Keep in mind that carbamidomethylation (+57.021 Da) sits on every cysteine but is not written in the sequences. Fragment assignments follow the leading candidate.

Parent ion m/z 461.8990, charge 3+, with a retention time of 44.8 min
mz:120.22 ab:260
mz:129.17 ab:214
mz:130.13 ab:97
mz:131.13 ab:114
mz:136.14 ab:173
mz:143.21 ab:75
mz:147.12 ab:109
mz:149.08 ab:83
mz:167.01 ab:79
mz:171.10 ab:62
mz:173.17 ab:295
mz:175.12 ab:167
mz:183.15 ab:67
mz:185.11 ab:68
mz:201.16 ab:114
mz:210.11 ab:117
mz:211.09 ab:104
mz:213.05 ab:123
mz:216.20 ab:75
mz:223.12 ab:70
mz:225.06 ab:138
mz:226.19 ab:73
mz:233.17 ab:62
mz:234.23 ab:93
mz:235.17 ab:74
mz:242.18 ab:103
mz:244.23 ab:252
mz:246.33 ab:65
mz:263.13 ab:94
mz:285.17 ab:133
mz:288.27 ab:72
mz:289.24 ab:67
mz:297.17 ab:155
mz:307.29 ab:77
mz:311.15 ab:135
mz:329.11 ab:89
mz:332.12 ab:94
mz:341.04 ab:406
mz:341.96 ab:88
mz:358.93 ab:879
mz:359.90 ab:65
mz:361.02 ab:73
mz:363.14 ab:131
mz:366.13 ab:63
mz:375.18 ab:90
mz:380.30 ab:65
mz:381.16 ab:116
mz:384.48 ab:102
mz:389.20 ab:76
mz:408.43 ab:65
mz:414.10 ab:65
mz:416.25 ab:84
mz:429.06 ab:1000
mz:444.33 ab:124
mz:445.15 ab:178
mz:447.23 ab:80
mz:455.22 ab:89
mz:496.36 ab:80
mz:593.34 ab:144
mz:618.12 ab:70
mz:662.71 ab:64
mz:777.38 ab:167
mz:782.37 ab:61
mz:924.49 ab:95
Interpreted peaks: 136.14: b2++, 147.12: y1, 210.11: y4++, 297.17: y6++, 332.12: y3, 341.04: y7++, 384.48: y8++, 429.06: b4, 593.34: y6
Proposed sequence: NRTGSTSSSSSGKK (confidence 0.90) / LQSLFDSPDFSK (confidence 0.05)
More than one peptide fits the precursor and some of the fragments.
Error: +0.1 ppm
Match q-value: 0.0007
Protein: Echinoderm microtubule-associated protein-like 1 (EML1, O00423)
Position in protein: 156-169
Protein's organism: Homo sapiens
Observed mass: 1382.675 Da
Residues whose order the peaks leave open: N1-R2, T3-G4, S5-T6, G12-K13

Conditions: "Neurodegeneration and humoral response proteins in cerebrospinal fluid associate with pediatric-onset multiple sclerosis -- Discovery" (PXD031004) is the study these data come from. The sample originates from Homo sapiens. Sample conditions: material: cerebrospinal fluid; time: first demyelinating attack. Proteolytic enzyme: trypsin. The instrument in this experiment was Orbitrap Fusion. Fragment m/z values are accurate only to about 0.5.